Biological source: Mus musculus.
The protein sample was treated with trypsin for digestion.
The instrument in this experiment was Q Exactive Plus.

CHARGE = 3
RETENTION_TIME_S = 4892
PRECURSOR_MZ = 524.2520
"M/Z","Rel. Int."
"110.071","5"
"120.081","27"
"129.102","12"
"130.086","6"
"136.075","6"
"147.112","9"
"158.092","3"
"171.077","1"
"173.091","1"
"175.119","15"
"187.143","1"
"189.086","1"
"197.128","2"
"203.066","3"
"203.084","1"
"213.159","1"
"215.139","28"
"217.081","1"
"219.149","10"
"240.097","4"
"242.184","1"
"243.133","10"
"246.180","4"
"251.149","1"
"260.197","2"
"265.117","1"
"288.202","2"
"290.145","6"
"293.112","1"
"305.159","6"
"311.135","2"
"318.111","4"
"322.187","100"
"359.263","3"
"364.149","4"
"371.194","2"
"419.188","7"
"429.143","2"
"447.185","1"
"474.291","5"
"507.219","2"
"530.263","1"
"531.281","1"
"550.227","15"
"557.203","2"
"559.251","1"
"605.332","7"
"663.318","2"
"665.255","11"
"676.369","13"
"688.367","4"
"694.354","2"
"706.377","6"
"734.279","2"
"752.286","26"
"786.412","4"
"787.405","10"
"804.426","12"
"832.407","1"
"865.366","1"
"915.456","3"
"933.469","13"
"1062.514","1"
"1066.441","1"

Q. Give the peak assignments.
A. 136.075 immonium Y, 158.092 y1-NH3, 175.119 y1, 242.184 b2, 290.145 y2, 364.149 int. YEA, 419.188 y3, 550.227 y4, 605.332 b5, 665.255 y5, 688.367 b6-H2O, 706.377 b6, 734.279 y6-H2O, 752.286 y6, 865.366 y7

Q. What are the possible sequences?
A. LKYEATISDMEDR
How sure: 99%
Also possible: none in contention
Likely interfering peptide: IEQAMDLVK [z=2] - 147.112 y1, 243.133 b2, 246.180 y2, 359.263 y3, 371.194 b3, 474.291 y4, 676.369 y6, 804.426 y7, 933.469 y8